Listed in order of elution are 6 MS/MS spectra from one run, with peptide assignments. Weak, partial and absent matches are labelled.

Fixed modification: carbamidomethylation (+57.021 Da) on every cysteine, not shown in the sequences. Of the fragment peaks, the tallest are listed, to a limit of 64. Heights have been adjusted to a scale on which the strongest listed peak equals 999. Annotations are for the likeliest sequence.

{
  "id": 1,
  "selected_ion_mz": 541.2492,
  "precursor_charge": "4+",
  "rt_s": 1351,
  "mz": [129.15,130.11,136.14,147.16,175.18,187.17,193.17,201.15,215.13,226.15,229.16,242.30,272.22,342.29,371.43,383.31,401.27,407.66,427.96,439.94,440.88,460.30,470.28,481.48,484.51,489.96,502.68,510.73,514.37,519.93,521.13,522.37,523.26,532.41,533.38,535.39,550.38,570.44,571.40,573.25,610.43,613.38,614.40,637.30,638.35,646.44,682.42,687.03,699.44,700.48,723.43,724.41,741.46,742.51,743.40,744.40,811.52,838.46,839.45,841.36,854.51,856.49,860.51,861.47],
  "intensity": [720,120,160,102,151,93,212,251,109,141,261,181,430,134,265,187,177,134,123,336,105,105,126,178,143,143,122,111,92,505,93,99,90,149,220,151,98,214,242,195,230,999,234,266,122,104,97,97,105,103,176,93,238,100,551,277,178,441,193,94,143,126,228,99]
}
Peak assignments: nothing assigned
Candidate: none found
Measured neutral mass: 2160.968 Da

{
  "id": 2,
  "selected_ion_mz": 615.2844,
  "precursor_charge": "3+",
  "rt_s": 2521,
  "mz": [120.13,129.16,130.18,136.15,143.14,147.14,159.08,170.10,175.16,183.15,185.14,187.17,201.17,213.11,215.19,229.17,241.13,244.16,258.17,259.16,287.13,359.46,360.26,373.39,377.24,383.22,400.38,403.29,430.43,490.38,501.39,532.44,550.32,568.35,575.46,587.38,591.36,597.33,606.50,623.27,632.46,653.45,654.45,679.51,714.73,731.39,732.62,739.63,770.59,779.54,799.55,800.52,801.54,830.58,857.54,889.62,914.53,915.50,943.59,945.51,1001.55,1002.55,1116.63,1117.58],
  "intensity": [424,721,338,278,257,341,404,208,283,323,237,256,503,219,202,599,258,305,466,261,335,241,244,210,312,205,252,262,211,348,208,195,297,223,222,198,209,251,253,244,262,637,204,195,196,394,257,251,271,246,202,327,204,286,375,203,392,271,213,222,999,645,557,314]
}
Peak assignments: nothing assigned
Candidate: unassigned
Measured neutral mass: 1842.831 Da

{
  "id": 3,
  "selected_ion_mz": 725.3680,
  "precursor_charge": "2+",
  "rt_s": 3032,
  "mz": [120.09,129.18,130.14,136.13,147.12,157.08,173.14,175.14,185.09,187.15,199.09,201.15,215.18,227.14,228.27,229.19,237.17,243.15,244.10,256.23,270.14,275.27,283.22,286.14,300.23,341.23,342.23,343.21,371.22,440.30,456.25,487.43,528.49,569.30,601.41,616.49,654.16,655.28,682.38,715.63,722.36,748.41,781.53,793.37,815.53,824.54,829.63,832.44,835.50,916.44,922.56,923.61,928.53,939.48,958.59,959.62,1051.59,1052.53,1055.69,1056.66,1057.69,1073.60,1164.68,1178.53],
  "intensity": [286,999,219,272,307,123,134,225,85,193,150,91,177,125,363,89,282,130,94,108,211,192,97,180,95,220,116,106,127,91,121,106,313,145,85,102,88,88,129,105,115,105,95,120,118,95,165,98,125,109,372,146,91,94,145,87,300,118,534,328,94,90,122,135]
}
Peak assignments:
* 175.14 = y1 +R
* 601.41 = y5
* 748.41 = y6 +F
* 835.50 = y7 +S
* 922.56 = y8 +S
* 1051.59 = y9 +E
* 1164.68 = y10 +L
* 157.08 = b2 +VG
* 286.14 = b3 +E
* 528.49 = b5 +LE
* 341.23 = y3-18
* 1073.60 = b10-18
* 129.18 = a2
* 371.22 = a4
* 120.09 = imm. F
* 923.61 = y8 13C
* 1052.53 = y9 13C
Candidate: VGELESSFQNALR
Est. probability: 0.95
Monoisotopic mass: 1448.7260 Da; Measured neutral mass: 1448.721 Da

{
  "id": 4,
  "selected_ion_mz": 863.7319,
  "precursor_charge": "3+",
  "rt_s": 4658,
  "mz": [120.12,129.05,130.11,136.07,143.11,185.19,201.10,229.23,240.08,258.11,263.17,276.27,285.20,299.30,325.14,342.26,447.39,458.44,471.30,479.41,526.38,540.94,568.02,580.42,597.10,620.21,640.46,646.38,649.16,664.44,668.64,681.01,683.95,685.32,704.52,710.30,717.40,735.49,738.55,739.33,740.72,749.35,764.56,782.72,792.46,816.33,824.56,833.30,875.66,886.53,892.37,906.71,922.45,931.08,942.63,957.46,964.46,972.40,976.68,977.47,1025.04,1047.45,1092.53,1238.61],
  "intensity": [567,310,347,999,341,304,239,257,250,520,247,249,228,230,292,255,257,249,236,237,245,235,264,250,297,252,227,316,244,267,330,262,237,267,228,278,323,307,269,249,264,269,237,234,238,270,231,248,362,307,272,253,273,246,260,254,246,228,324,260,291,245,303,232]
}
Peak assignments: nothing assigned
Candidate: unassigned
Measured neutral mass: 2588.174 Da

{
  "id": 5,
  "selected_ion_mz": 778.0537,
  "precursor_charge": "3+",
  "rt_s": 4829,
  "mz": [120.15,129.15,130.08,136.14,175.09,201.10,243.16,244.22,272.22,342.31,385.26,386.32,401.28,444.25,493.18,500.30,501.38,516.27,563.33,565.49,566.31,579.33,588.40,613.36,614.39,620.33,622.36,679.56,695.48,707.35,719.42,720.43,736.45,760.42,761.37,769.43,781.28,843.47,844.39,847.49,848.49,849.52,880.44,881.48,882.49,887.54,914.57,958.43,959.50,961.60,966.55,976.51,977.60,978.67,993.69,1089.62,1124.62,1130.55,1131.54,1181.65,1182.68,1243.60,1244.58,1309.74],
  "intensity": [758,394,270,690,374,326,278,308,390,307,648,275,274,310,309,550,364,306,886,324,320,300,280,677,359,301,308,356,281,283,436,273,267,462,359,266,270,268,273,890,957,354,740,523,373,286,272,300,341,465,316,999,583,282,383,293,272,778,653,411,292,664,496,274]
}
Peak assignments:
* 175.09 = y1 +R
* 272.22 = y2 +P
* 385.26 = y3 +L
* 500.30 = y4 +D
* 613.36 = y5 +L
* 760.42 = y6 +F
* 847.49 = y7 +S
* 976.51 = y8 +E
* 1089.62 = y9 +I
* 843.47 = b8
* 958.43 = b9 +D
* 1130.55 = b11 +GD
* 1243.60 = b12 +L
* 622.36 = b12^2
* 736.45 = y13-18^2
* 120.15 = imm. F
* 614.39 = y5 13C
* 977.60 = y8 13C
* 1131.54 = b11 13C
* 1244.58 = b12 13C
Candidate: TEASHGFIDGDLIESFLDLPR
Est. probability: 0.99
Monoisotopic mass: 2331.1383 Da; Protein's organism: Exaiptasia diaphana; Measured neutral mass: 2331.139 Da

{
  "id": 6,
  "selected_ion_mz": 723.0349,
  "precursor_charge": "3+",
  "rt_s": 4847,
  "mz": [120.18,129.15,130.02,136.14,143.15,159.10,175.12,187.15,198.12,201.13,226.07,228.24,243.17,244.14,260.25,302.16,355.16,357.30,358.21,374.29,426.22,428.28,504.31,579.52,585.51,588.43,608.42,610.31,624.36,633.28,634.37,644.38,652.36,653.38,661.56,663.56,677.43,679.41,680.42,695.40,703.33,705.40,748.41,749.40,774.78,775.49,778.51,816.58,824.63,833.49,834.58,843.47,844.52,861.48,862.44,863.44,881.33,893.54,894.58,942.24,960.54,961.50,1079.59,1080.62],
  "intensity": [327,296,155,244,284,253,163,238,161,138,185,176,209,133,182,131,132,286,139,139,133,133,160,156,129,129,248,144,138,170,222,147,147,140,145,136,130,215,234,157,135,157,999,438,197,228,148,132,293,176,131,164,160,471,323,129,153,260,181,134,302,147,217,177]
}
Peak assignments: nothing assigned
Candidate: unassigned
Measured neutral mass: 2166.083 Da

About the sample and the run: The material is from Exaiptasia diaphana. Host fraction separated from symbionts by centrifugation, freeze-dried; proteins from metabolite-extraction pellet by filter-aided prep (SDC, reduction, alkylation, trypsin), C18 desalting; nanoLC C18 gradient, Orbitrap Fusion Lumos DDA top-20 HCD, ion-trap MS2. Digestion protease: trypsin. Acquired on Orbitrap Fusion Lumos with HCD. Fragment tolerance: 0.5 m/z.